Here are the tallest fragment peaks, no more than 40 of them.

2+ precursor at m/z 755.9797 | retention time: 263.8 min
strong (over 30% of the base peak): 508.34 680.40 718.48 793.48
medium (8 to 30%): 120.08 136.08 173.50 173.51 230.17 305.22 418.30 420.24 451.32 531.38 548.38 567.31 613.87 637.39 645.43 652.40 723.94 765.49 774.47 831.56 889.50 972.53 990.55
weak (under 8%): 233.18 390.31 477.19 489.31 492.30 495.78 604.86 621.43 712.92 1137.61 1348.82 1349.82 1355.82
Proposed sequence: (+304.21)-DFLIPIGK(+304.21)
Match confidence: 0.99
Elemental formula: C60[13C]14H121N11[15N]4O17; Theoretical neutral mass: 1509.9416 Da; Precursor mass error: +2.2 ppm; Intensity explained: 62%; Bond coverage: 7 of 7; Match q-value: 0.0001; From protein: Pyruvate dehydrogenase E1 component subunit beta, mitochondrial (Pdhb, Q9D051); Position in protein: 220-227; Precursor neutral mass: 1509.945 Da
Fragment matches: immonium F = 120.08, whole tag = 305.22, b_1 = 420.24, y_1 = 451.32, y_2 = 508.34, b_2 = 567.31, y_3 = 621.43, a_3 = 652.40, b_3 = 680.40, y_4 = 718.48, a_4 = 765.49, b_4 = 793.48, y_5 = 831.56

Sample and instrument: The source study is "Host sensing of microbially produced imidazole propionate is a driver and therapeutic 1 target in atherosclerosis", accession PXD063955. Taxonomy: Mus musculus. Enzymatic digestion was performed using trypsin. Recorded with HCD fragmentation (instrument: Orbitrap Fusion).